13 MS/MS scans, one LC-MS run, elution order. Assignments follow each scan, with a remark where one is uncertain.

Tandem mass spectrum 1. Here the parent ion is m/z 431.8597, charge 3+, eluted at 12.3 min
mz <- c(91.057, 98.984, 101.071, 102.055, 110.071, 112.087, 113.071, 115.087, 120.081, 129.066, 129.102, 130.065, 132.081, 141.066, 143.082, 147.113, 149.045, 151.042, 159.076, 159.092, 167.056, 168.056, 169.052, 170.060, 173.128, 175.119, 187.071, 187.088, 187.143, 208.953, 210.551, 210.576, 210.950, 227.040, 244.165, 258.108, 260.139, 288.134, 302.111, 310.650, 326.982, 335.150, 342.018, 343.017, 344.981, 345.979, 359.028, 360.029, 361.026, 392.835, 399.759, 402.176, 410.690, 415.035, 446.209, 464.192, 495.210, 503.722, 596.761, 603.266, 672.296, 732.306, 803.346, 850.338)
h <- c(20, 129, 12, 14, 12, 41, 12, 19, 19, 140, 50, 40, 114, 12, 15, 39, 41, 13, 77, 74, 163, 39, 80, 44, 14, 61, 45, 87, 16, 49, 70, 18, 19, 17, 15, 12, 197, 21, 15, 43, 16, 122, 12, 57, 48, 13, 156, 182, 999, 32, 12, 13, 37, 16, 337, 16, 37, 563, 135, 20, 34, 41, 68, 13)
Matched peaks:
175.119  y1
335.150  y2
464.192  y3
310.650  y4++
410.690  y6++
446.209  y7++
503.722  y8++
596.761  y9++
288.134  b2
603.266  y4-NH3
732.306  y5-NH3
803.346  y6-NH3
402.176  y6-NH3++
495.210  y8-NH3++
260.139  a2
258.108  internal DAA
102.055  Imm-E
112.087  Imm-R-NH3
159.092  Imm-W
Top hit: TWDAAEREC(cam)R
Estimated probability: 99%
Matched intensity: 38%

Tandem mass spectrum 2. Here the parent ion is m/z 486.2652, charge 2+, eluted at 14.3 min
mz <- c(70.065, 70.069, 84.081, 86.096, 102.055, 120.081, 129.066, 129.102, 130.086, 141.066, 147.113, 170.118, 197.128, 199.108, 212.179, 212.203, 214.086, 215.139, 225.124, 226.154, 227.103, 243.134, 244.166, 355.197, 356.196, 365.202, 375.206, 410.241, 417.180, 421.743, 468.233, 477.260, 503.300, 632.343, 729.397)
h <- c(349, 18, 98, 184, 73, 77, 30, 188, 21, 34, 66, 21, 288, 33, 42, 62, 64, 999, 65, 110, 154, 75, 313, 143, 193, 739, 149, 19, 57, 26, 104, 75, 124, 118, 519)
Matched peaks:
147.113  y1
244.166  y2
375.206  y3
503.300  y4
632.343  y5
729.397  y6
365.202  y6++
421.743  y7++
243.134  b2
129.102  y1-H2O
130.086  y1-NH3
226.154  y2-H2O
356.196  y6-H2O++
225.124  b2-H2O
102.055  a1
215.139  a2
477.260  prec-H2O++
199.108  internal PE-CO
227.103  internal PE
355.197  internal PEK
70.065  Imm-P
84.081  Imm-K-NH3
86.096  Imm-L/I
Top hit: ELPEKMPK
Estimated probability: 99%
Matched intensity: 86%

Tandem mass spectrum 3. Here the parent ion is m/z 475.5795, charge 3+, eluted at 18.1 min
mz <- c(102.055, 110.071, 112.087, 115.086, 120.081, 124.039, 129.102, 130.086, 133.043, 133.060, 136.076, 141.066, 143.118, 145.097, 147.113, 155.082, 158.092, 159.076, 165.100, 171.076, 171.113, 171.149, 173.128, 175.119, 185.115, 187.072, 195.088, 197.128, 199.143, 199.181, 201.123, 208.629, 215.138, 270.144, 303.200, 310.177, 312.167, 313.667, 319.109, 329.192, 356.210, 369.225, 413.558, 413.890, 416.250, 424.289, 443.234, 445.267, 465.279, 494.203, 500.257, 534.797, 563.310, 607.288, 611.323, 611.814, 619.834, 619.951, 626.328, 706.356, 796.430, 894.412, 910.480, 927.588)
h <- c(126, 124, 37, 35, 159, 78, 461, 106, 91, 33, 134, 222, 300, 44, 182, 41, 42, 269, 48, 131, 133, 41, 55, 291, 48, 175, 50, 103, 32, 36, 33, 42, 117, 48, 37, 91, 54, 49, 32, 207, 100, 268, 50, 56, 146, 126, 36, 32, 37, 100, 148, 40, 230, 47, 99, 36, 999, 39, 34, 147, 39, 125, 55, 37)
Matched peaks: no assignments
Top hit: none found

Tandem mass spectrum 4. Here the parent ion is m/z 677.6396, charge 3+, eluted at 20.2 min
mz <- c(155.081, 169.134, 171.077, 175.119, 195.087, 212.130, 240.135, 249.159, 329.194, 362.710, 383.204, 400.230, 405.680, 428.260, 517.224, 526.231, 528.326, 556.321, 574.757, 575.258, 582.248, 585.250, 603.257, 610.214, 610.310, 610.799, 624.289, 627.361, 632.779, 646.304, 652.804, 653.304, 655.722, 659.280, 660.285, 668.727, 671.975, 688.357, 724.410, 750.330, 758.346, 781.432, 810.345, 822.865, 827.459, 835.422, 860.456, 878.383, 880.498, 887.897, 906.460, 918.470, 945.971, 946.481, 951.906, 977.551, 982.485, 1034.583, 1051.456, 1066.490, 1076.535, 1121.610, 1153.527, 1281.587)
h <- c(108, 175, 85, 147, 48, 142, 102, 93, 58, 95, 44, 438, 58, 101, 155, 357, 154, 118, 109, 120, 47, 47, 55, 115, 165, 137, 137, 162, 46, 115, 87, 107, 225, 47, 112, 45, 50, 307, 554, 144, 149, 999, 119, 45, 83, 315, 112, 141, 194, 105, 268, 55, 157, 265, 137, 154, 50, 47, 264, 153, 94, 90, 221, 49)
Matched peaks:
175.119  y1
400.230  y3
528.326  y4
688.357  y5
835.422  y6
906.460  y7
1066.490  y8
1153.527  y9
1281.587  y10
758.346  y12++
822.865  y13++
951.906  y15++
603.257  b5
750.330  b6
878.383  b7
383.204  y3-NH3
632.779  y10-NH3++
240.135  b2-H2O
585.250  b5-H2O
Top hit: KEEESFQSC(cam)AFC(cam)KPQR
Estimated probability: 99%
Matched intensity: 31%

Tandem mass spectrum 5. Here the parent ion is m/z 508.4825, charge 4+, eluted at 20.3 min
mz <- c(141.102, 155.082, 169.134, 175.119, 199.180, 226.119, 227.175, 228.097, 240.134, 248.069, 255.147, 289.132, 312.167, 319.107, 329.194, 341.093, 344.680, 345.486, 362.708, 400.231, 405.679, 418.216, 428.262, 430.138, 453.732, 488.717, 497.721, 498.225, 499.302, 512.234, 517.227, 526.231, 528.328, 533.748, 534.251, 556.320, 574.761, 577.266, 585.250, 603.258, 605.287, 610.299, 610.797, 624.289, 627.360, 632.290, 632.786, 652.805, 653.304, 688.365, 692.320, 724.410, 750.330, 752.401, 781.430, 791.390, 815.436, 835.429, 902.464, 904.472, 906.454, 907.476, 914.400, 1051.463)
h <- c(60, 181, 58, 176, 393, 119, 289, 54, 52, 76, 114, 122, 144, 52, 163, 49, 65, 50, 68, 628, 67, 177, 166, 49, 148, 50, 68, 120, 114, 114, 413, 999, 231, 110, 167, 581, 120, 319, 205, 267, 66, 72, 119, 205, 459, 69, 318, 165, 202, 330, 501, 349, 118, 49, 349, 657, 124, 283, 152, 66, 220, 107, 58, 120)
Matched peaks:
175.119  y1
400.231  y3
528.328  y4
688.365  y5
344.680  y5++
835.429  y6
418.216  y6++
906.454  y7
453.732  y7++
533.748  y8++
577.266  y9++
603.258  b5
750.330  b6
632.290  y10-H2O++
632.786  y10-NH3++
240.134  b2-H2O
498.225  b4-H2O
585.250  b5-H2O
319.107  internal SC(cam)A
Top hit: KEEESFQSC(cam)AFC(cam)KPQR
Estimated probability: 99%
Matched intensity: 31%

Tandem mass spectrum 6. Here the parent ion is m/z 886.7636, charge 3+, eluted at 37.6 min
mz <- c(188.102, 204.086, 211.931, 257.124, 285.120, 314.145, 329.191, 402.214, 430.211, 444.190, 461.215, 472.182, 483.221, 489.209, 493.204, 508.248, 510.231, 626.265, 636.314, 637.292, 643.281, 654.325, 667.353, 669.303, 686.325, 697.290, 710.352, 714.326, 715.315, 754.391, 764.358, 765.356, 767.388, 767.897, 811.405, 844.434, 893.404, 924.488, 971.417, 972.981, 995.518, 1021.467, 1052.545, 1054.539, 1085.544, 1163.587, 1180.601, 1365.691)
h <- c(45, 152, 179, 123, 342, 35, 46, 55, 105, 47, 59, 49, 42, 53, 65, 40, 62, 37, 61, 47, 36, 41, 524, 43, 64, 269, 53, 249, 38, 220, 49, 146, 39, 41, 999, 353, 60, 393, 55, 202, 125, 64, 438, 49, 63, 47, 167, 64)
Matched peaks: no assignments
Top hit: none found

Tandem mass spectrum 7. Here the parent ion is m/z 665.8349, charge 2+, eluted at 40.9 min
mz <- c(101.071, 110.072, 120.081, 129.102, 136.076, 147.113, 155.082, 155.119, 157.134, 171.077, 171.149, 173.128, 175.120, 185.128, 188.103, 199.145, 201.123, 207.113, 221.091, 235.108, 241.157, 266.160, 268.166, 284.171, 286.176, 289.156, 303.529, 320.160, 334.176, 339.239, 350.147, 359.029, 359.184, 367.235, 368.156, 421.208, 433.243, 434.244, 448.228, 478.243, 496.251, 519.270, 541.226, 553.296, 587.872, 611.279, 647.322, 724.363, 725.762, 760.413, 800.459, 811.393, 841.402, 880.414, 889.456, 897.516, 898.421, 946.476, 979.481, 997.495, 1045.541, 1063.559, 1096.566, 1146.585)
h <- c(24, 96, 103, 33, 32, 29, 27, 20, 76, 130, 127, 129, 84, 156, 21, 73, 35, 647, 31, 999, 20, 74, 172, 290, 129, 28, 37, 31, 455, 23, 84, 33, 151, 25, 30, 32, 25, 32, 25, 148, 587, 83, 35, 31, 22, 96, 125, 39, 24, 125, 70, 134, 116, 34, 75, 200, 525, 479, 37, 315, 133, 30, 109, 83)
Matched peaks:
147.113  y1
284.171  y2
496.251  y4
611.279  y5
724.363  y6
811.393  y7
898.421  y8
997.495  y9
1096.566  y10
235.108  b2
334.176  b3
433.243  b4
129.102  y1-H2O
266.160  y2-H2O
478.243  y4-H2O
880.414  y8-H2O
979.481  y9-H2O
207.113  a2
171.149  internal VV-CO
173.128  internal SL-CO
199.145  internal VV
201.123  internal SL
268.166  internal VVS-H2O
286.176  internal VVS
350.147  internal PDH
110.072  Imm-H
120.081  Imm-F
Top hit: SFVVSSLDPDHK
Estimated probability: 99%
Matched intensity: 67%

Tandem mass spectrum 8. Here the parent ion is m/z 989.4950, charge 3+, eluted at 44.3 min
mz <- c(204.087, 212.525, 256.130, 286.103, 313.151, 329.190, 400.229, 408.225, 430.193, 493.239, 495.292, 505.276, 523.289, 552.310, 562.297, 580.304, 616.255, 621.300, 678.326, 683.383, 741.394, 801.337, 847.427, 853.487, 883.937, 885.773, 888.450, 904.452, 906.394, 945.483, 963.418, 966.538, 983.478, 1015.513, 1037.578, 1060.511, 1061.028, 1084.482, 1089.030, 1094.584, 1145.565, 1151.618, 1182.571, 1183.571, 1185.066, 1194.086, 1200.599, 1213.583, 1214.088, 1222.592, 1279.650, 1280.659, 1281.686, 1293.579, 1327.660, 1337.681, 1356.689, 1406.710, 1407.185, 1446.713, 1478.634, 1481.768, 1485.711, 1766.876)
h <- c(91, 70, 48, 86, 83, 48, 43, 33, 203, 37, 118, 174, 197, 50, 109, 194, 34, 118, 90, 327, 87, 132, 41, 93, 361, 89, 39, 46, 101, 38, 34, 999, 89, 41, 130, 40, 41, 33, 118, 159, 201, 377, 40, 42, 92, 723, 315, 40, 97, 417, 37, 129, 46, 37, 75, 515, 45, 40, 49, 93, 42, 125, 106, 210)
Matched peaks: no assignments
Top hit: no peptide assigned

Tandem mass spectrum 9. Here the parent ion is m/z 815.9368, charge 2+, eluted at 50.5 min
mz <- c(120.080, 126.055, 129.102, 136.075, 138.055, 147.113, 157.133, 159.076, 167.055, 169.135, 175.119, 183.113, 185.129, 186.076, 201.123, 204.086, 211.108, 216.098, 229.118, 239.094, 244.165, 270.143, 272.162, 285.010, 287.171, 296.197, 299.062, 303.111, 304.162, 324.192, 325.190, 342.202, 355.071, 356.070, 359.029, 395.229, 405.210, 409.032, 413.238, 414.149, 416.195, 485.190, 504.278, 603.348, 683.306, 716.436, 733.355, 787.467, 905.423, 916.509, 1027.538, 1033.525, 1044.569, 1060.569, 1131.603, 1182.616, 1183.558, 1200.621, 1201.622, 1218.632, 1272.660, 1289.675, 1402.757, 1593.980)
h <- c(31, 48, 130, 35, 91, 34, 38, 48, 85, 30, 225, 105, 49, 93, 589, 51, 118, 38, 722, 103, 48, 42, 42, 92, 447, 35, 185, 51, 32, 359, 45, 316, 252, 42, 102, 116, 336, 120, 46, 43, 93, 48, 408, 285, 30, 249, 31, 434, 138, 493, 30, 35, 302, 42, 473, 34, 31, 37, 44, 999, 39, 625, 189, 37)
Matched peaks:
175.119  y1
304.162  y2
405.210  y3
504.278  y4
603.348  y5
716.436  y6
787.467  y7
916.509  y8
1044.569  y9
1131.603  y10
1218.632  y11
1289.675  y12
1402.757  y13
229.118  b2
342.202  b3
413.238  b4
1027.538  y9-NH3
1200.621  y11-H2O
211.108  b2-H2O
324.192  b3-H2O
395.229  b4-H2O
201.123  a2
157.133  internal LA-CO
159.076  internal AS
185.129  internal LA
216.098  internal SQ
272.162  internal LAS
1201.622  y11-H2O M+1
Top hit: EVLASSQEALVVTER
Estimated probability: 99%
Matched intensity: 73%

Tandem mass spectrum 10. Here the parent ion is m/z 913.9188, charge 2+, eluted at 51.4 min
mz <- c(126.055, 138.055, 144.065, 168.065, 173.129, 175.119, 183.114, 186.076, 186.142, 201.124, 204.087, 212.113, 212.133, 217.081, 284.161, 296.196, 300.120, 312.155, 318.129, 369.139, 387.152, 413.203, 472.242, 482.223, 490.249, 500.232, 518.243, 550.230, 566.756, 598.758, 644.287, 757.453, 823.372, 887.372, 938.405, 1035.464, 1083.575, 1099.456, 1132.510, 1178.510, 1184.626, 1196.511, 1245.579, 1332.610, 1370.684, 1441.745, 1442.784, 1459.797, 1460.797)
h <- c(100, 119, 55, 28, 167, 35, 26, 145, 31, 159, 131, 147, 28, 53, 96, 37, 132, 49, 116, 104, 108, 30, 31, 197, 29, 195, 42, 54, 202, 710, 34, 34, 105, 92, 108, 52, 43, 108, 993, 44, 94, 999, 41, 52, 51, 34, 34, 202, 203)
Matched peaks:
175.119  y1
887.372  y6
1099.456  y8
550.230  y8++
1196.511  y9
598.758  y9++
201.124  b2
518.243  b5
823.372  y6-CH4SO
938.405  y7-CH4SO
1132.510  y9-CH4SO
1178.510  y9-H2O
566.756  y9-CH4SO++
183.114  b2-H2O
312.155  b3-H2O
413.203  b4-H2O
500.232  b5-H2O
173.129  a2
490.249  a5
217.081  internal SE
300.120  internal SET-H2O
318.129  internal SET
Top hit: ISETSLPPDM(ox)YEC(cam)LR
Estimated probability: 90%
Matched intensity: 67%

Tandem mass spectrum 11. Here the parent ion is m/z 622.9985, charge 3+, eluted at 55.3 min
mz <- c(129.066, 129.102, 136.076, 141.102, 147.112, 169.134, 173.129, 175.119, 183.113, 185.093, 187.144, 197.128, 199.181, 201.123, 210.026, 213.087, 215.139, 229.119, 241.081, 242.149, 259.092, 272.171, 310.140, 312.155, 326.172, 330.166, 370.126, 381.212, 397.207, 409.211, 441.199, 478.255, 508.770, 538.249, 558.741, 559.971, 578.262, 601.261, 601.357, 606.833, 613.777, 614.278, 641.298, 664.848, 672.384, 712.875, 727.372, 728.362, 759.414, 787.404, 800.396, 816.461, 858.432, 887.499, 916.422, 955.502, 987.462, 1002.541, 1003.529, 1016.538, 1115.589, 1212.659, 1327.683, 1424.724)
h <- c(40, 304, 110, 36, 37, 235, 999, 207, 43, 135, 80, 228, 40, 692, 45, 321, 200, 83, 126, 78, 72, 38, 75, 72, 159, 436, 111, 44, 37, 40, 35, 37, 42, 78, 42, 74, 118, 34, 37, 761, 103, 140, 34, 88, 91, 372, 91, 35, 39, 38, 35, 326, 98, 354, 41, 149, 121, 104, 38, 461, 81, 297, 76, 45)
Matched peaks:
175.119  y1
816.461  y7
887.499  y8
1016.538  y9
508.770  y9++
1212.659  y11
606.833  y11++
1327.683  y12
1424.724  y13
712.875  y13++
201.123  b2
330.166  b3
183.113  b2-H2O
312.155  b3-H2O
173.129  a2
129.066  internal AG
169.134  internal PV-CO
185.093  internal PD-CO
197.128  internal PV
213.087  internal PD
229.119  internal VE
241.081  internal EE-H2O
259.092  internal EE
310.140  internal PDP
326.172  internal IPD
397.207  internal PVEA
409.211  internal PDPV
441.199  internal DPVE
538.249  internal PDPVE
Top hit: TVEIPDPVEAGEEVKVR
Estimated probability: 99%
Matched intensity: 71%

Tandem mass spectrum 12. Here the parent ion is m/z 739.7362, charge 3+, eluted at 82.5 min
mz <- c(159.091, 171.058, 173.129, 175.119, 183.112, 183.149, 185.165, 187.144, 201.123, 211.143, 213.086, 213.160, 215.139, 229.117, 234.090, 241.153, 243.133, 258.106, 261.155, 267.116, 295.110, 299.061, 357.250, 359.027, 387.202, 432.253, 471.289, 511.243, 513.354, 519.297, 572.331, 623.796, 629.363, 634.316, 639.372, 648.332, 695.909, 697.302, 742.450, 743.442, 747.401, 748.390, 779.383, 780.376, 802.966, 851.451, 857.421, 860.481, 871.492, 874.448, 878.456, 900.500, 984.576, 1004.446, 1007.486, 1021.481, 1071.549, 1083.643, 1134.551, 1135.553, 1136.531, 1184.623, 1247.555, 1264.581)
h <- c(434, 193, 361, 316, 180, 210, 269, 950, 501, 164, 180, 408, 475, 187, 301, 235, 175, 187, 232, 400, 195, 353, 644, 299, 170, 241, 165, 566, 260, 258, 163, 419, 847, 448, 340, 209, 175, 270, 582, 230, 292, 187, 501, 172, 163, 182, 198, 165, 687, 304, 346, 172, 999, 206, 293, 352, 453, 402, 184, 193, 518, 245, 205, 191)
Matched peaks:
357.250  y3
471.289  y4
629.363  y6
742.450  y7
871.492  y8
984.576  y9
1083.643  y10
201.123  b2
874.448  b8
1021.481  b9
1134.551  b10
183.112  b2-H2O
857.421  b8-NH3
1004.446  b9-NH3
173.129  a2
1135.553  b10 M+1
Top hit: VTFNGLNQM(ox)IVIELGTNPLK
Estimated probability: 99%
Matched intensity: 33%

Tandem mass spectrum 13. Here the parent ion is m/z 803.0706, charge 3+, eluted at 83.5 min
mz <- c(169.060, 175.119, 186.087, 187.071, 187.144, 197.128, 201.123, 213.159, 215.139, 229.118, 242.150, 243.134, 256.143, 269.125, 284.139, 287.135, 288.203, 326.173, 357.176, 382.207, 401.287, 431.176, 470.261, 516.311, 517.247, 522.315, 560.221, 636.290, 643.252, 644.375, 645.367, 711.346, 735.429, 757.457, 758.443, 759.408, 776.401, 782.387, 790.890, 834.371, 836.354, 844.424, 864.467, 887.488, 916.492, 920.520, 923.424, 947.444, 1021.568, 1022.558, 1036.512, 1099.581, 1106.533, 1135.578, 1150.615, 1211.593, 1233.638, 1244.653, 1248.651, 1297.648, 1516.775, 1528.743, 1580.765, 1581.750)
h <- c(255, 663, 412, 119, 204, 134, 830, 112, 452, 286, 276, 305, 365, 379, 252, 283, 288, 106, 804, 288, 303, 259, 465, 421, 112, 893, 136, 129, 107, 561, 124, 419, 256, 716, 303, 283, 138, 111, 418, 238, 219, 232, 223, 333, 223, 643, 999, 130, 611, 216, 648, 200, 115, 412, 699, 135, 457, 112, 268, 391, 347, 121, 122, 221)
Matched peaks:
175.119  y1
288.203  y2
401.287  y3
516.311  y4
644.375  y5
757.457  y6
920.520  y7
1021.568  y8
1150.615  y9
1297.648  y10
1580.765  y12
790.890  y12++
186.087  b2
287.135  b3
1516.775  y12-CH4SO
782.387  y12-NH3++
169.060  b2-NH3
269.125  b3-H2O
382.207  b4-H2O
357.176  internal LQD
431.176  internal PWM(ox)
470.261  internal LQDI
560.221  internal PWM(ox)E
Top hit: GQTLLEGQPWM(ox)ETYLQDILR
Estimated probability: 99%
Matched intensity: 45%

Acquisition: The sample was obtained from Homo sapiens. Conditions of this sample: material: aortic valve leaflet; extract: 4 M guanidine hydrochloride extract (core matrisome), deglycosylated. Digestion was done with trypsin. Fragmentation by HCD; spectra measured on Q Exactive HF.